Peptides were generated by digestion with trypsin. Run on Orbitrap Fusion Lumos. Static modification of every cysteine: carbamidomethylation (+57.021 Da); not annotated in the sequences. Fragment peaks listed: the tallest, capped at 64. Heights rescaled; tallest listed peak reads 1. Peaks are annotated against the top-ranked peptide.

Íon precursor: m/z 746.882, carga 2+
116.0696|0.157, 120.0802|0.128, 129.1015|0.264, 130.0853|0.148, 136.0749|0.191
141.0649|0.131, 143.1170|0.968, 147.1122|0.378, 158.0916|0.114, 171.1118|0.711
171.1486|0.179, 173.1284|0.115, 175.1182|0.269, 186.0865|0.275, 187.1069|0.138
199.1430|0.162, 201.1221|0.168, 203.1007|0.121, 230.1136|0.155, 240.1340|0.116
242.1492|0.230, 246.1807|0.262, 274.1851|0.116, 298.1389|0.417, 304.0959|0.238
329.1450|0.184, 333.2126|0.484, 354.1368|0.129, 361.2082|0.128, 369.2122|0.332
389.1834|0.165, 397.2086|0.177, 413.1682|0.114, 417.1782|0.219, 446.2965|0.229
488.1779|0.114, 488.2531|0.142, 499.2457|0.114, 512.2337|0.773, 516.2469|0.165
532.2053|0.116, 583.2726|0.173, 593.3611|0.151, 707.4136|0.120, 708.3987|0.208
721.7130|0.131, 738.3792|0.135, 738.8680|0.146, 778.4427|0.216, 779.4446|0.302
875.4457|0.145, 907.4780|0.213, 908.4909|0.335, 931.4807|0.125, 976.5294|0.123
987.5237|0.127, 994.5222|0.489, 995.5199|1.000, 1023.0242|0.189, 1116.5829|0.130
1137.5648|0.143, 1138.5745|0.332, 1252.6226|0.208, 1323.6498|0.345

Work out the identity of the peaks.
y1 +K: 147.1122
y2 +V: 246.1807
y3 +S: 333.2126
y4 +I: 446.2965
y5 +F: 593.3611
y6 +N: 707.4136
y7 +A: 778.4427
y8 +E: 907.4780
y9 +S: 994.5222
y10 +E(+14.02): 1137.5648
b2 +AV: 171.1118
b3 +A: 242.1492
b5 +NE(+14.02): 499.2457
y1-H2O: 129.1015
y1-NH3: 130.0853
a2: 143.1170
precursor-NH3++: 738.3792
internal-ANE(+14.02): 329.1450
immonium F: 120.0802

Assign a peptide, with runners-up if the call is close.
{"AVANE(+14.02)SEANFISVK": 0.90}

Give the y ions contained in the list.
y1, y2, y3, y4, y5, y6, y7, y8, y9 and y10.

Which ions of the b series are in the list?
b2, b3 and b5.

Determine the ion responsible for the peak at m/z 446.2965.
The peak at m/z 446.2965 is assigned to y4, which represents the last 4 residues (ISVK), charge 1+.

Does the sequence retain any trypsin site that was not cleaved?
No, none.